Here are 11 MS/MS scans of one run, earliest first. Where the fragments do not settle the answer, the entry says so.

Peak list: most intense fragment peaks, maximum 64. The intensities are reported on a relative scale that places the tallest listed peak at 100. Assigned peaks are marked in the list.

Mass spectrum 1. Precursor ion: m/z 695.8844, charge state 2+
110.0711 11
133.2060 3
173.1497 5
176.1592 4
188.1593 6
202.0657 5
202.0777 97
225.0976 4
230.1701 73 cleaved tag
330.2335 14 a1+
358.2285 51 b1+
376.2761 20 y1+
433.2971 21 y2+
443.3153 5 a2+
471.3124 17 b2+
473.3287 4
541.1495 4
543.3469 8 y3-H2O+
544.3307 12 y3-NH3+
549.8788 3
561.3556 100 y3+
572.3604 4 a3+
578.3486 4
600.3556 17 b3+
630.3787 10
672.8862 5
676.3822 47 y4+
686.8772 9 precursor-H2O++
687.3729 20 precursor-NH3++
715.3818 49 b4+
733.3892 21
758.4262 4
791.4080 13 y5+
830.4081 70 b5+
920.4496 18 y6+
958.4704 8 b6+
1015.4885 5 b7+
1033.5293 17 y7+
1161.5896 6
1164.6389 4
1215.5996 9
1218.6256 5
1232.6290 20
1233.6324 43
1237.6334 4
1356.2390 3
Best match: [+229.1629]-QIEDN[+0.9840]QGK[+229.1629], probability 0.99
Mass error: +2.7 ppm

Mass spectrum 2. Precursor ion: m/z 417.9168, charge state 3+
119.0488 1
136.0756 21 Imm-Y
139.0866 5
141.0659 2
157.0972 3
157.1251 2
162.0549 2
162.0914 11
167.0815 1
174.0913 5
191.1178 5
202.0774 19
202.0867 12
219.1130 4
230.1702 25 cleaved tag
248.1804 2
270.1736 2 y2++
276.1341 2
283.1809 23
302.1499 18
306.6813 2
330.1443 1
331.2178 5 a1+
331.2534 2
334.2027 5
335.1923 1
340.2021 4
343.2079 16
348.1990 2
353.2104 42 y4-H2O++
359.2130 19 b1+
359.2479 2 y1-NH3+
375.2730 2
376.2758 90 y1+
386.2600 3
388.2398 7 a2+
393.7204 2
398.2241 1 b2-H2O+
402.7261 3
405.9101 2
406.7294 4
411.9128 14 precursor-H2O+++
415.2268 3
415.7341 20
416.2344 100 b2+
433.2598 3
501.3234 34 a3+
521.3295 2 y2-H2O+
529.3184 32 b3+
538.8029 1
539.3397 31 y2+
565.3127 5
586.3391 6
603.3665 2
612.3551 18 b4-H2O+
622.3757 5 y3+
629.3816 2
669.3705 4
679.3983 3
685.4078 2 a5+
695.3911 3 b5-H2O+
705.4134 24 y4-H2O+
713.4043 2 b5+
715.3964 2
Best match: [+229.1629]-EGLTT[-18.0106]YK[+229.1629], probability 0.55 or [+229.1629]-EGLT[-18.0106]TYK[+229.1629], probability 0.35
Localization is not certain.

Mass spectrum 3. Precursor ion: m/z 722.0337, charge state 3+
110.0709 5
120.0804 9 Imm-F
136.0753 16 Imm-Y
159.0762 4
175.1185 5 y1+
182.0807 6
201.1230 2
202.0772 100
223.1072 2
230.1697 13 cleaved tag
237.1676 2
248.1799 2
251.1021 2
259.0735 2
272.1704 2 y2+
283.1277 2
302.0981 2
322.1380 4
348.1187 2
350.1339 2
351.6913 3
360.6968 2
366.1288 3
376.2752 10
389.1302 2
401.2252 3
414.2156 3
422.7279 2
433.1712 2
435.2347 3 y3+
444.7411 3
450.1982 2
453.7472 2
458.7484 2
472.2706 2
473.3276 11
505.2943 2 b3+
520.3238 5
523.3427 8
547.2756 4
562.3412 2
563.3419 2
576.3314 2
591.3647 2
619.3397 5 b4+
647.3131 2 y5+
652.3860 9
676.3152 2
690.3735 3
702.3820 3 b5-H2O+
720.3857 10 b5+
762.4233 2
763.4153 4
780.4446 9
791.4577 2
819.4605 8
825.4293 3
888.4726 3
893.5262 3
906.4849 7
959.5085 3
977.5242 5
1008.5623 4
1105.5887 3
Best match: [+229.1629]-GFANTTPIAN[+0.9840]QTAPDYPR, probability 0.50 or [+229.1629]-GFANTTPIANQ[+0.9840]TAPDYPR, probability 0.15 or anything else, probability 0.35

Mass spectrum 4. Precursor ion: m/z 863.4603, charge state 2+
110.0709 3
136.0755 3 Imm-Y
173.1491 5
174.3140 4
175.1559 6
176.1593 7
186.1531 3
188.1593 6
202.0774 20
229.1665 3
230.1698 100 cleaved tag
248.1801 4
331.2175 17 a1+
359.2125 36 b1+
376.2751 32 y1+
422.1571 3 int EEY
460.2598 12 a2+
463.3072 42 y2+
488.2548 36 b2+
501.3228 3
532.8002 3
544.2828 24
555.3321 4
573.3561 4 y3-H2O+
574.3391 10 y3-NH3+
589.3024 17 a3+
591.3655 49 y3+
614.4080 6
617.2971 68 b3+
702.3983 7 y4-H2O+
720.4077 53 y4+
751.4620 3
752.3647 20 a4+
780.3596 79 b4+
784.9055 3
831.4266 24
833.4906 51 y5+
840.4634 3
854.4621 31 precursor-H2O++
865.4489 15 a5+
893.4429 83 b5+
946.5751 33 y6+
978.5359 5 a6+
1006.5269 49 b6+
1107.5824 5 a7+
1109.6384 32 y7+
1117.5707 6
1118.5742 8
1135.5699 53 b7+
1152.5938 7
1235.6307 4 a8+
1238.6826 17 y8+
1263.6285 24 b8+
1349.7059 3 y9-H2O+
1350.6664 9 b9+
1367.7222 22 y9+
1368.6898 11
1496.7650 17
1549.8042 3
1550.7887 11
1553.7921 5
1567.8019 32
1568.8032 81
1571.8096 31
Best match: [+229.1629]-EEEYLLEQSK[+229.1629], probability 0.45 or [+229.1629]-EEEYLIEQSK[+229.1629], probability 0.45
The I/L forms fit the peaks equally well.

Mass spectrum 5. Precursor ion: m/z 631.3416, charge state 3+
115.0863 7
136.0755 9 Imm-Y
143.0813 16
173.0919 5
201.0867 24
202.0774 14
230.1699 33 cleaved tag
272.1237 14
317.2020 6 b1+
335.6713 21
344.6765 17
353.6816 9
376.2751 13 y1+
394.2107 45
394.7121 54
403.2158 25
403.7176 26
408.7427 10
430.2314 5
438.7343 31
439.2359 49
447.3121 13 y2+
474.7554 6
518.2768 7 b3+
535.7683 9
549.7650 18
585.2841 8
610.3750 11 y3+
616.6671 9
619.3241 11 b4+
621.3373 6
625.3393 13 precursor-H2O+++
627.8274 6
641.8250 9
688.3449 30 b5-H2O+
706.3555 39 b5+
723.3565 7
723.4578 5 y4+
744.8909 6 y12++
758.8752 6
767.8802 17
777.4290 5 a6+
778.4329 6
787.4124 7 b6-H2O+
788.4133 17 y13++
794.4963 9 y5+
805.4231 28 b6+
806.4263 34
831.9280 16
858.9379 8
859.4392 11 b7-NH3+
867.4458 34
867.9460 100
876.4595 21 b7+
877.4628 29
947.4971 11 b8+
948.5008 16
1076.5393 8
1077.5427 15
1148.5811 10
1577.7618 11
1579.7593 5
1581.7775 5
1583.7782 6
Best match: [+229.1629]-SSNTSVAAEALYAK[+229.1629] and a sodium ion in place of a proton (+21.982 Da), position not fixed by the fragments, probability 0.90

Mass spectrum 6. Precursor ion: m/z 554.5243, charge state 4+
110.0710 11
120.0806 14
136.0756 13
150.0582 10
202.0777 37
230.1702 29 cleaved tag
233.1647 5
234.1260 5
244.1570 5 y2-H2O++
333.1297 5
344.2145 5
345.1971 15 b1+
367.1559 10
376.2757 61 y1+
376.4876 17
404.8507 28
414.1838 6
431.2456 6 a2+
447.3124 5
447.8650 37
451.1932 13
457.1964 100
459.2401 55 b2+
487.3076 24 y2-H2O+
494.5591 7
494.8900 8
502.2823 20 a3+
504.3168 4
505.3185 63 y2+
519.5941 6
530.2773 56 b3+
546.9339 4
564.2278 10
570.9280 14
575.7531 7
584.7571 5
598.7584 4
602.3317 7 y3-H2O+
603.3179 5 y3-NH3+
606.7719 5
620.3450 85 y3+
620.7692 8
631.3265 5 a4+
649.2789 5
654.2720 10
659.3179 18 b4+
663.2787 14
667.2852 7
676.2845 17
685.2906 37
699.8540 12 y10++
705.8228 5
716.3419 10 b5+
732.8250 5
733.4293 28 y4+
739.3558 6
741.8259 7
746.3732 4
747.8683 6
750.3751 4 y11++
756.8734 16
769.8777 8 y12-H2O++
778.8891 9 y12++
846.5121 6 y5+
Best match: [+229.1629]-DNAEGTGSQLEILDEK[+229.1629] + a calcium ion in place of two protons (+37.947 Da) (site open), probability 0.90

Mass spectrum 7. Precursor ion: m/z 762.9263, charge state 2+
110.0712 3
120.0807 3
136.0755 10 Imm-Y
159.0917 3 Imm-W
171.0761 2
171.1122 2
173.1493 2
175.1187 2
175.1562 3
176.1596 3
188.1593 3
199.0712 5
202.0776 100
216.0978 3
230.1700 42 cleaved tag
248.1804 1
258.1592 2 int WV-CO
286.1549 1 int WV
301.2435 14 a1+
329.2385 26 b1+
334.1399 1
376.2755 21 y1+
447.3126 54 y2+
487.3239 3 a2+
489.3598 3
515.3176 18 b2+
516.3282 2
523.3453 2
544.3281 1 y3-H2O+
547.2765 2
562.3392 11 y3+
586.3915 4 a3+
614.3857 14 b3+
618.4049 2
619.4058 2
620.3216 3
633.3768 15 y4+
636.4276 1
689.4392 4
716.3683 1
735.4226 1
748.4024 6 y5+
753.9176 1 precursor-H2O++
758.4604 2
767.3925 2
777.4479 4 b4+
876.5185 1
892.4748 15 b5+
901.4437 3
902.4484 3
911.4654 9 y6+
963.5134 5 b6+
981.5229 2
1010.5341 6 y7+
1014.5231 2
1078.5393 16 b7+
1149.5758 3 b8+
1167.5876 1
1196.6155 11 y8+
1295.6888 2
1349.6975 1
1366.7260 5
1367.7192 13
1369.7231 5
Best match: [+229.1629]-VWVYDAN[+0.9840]AK[+229.1629], probability 0.99
Mass error: -0.6 ppm

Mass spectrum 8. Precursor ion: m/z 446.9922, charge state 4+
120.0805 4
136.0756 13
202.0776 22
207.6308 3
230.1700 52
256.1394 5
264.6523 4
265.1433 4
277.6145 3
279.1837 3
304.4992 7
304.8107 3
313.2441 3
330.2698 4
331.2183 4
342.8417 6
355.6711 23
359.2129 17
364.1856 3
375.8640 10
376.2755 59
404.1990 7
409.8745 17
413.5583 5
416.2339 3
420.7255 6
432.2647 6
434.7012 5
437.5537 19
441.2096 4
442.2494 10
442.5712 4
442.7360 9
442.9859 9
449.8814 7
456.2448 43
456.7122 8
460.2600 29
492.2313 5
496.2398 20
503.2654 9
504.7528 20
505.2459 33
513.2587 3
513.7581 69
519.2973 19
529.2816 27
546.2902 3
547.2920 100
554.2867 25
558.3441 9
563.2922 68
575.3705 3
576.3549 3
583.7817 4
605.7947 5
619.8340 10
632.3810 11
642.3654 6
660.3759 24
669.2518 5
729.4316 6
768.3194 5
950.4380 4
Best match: no peptide assigned

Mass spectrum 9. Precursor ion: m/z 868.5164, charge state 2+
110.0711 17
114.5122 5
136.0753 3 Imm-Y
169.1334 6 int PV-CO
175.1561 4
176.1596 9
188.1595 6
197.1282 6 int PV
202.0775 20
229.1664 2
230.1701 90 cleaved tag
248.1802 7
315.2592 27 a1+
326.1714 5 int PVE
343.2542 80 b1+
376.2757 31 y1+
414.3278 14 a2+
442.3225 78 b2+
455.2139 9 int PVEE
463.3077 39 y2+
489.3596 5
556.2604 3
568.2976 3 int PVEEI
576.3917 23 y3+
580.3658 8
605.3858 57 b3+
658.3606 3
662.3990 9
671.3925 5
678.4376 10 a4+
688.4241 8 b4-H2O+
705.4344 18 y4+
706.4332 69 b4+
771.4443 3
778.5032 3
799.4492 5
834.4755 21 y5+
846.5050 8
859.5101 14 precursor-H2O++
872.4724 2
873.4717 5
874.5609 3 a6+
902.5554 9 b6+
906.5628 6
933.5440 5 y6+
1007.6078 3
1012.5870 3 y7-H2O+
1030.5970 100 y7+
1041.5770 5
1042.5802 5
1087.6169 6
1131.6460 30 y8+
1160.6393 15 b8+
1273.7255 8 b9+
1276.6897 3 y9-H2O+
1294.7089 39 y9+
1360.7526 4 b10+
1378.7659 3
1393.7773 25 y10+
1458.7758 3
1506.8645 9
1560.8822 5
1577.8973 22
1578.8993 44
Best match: [+229.1629]-LVYTPVEEISK[+229.1629], probability 0.99
Mass error: +0.5 ppm | Specificity: one end was not made by the enzyme

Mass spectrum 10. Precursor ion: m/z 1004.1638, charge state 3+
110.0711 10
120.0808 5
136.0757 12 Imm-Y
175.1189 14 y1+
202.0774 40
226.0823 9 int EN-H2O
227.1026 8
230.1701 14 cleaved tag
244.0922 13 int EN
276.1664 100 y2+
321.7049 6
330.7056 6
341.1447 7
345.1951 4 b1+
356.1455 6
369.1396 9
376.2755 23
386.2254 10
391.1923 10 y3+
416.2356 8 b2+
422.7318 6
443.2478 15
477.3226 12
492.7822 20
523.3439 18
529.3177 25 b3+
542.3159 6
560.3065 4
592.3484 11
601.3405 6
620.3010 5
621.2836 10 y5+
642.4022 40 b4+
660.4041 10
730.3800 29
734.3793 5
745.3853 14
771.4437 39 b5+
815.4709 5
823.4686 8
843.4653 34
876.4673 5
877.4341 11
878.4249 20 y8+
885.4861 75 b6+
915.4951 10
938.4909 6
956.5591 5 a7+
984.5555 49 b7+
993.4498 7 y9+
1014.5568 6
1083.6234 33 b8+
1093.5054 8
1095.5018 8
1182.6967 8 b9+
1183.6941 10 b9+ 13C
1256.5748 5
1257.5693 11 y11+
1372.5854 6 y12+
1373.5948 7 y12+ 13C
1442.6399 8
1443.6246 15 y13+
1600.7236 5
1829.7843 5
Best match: [+229.1629]-DALLENVVVNN[+0.9840]GVADYTDGSITEN[+0.9840]TR, probability 0.70 or [+229.1629]-DALLENVVVNNGVADYTDGSITEN[+0.9840]TR selected as M+1, probability 0.15 or [+229.1629]-DALLENVVVN[+0.9840]NGVADYTDGSITEN[+0.9840]TR, probability 0.10

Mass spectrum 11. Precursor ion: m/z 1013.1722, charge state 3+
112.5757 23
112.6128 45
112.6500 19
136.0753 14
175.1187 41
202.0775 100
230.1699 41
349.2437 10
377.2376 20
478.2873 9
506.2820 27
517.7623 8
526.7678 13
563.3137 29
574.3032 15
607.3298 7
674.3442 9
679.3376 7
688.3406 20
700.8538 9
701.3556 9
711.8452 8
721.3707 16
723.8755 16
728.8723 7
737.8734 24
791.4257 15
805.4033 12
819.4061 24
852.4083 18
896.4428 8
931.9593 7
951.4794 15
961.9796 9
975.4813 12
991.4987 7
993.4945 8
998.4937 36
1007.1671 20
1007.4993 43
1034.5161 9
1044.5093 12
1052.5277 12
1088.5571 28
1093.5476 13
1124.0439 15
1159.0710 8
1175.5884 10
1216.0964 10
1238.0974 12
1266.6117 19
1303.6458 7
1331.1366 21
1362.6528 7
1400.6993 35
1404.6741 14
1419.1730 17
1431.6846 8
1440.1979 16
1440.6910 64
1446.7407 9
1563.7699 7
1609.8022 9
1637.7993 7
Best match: no confident match

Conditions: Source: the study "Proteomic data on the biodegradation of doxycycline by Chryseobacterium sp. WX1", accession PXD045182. The sample is from Chryseobacterium sp. P567. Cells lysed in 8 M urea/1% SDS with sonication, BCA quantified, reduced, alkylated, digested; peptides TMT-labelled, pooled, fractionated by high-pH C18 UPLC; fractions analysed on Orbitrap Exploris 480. Recorded for this sample: strain: WX1; material: cells; time: 24 h; medium: doxycycline degradation medium. The proteins were cleaved with trypsin. Fragment spectra were generated by HCD and measured on Orbitrap Exploris 480.